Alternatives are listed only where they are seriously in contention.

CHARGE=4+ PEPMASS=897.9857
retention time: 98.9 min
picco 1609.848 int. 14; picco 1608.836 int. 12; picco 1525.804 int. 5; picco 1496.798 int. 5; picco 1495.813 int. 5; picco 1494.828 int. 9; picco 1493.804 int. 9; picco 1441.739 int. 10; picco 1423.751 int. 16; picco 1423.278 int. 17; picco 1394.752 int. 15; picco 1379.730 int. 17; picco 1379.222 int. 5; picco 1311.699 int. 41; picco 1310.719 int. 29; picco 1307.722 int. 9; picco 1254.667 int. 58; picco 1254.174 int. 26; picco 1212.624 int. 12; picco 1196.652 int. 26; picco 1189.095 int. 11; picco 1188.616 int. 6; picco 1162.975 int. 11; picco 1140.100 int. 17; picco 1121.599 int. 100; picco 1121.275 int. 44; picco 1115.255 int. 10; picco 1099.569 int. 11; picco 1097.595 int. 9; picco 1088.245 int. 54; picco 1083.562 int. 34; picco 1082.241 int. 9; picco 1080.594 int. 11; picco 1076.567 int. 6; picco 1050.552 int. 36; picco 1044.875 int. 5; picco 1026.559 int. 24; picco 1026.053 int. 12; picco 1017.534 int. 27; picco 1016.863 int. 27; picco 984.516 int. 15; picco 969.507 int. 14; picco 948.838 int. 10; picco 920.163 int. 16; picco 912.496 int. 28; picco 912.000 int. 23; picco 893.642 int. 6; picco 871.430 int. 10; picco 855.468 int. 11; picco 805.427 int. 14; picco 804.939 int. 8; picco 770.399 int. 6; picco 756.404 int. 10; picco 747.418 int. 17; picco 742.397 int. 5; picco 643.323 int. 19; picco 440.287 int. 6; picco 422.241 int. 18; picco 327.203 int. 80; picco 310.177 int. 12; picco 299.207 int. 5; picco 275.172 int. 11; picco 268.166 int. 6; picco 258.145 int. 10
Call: NLVLTGFSHIDLIDLDTIDVSNLNRQFLFQK
Confidence: confident
Formula: C163H258N42O49 | Precursor mass error: +4.2 ppm | Bond coverage: 21 of 30 | From protein: SUMO-activating enzyme subunit 2 (UBA2, Q9UBT2) | Observed mass: 3587.914 Da | Residues the ladder does not order: N1-L2, G6-F7, L15-D16, T17-I18, N22-L23, N24-F27, Q30-K31
Labelled peaks: y2 at 275.17, y3 at 422.24, y4 2+ at 268.17, y8 at 1080.59, y10 at 1307.72, y11 at 1394.75, y12 at 1493.80, y12 2+ at 747.42, y13 at 1608.84, y13 2+ at 804.94, y15 2+ at 912.00, y17 2+ at 1026.05, y18 2+ at 1083.56, y19 2+ at 1140.10, y20 2+ at 1196.65, y21 2+ at 1254.17, y23 2+ at 1379.22, y24 3+ at 948.84, y26 3+ at 1016.86, y27 3+ at 1050.55, y28 3+ at 1088.25, y29 3+ at 1121.28, b3 at 327.20, b4 at 440.29, b9 at 969.51, b12 at 1310.72, y2-NH3 at 258.15, y17-NH3 2+ at 1017.53, b3-NH3 at 310.18, a3 at 299.21, y15 2+ isotope at 912.50, y17 2+ isotope at 1026.56, y29 3+ isotope at 1121.60, y21 2+ isotope at 1254.67, y23 2+ isotope at 1379.73, y13 isotope at 1609.85

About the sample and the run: Sampled organism(s): Homo sapiens. For digestion, trypsin was used. Fragmentation method: HCD.